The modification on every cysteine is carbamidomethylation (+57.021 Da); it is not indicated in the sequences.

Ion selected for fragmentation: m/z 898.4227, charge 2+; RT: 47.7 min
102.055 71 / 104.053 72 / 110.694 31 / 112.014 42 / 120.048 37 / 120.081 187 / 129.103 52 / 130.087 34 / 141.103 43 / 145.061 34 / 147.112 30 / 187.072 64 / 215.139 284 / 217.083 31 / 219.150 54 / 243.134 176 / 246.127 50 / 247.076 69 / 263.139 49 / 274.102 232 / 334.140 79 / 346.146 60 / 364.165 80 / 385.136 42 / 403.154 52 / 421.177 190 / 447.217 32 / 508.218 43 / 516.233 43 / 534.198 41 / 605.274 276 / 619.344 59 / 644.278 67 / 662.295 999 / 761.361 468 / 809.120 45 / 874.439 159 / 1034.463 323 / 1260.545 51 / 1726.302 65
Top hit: IESGEFVCIVGPSGCGK, probability 99%
Elemental formula: C76H122N20O26S2
Theoretical neutral mass: 1794.8281 Da
Backbone bonds with an ion: 10 of 16
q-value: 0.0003
Protein: ABC transporter (TPE_0936, S5ZLH7)
Position in protein: 41-57
Observed mass: 1794.831 Da
Residues whose order the peaks leave open: I1-E2, S3-E5, F6-V7, S13-G14, C15-G16
Fragment matches:
y1 147.112
y3 364.165
y5 508.218
y6 605.274
y7 662.295
y8 761.361
y9 874.439
y10 1034.463
b2 243.134
b5 516.233
y1-18 129.103
y1-17 130.087
y7-18 644.278
a2 215.139
int SG 145.061
int GE 187.072
int ES 217.083
int ESG 274.102
int GEF 334.140
E immonium 102.055
F immonium 120.081

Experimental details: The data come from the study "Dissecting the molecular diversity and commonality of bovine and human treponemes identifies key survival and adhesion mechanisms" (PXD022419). Recorded for this sample: organism: Treponema pedis; material: cell pellet. Protein digestion was performed with trypsin. MS used: Q Exactive.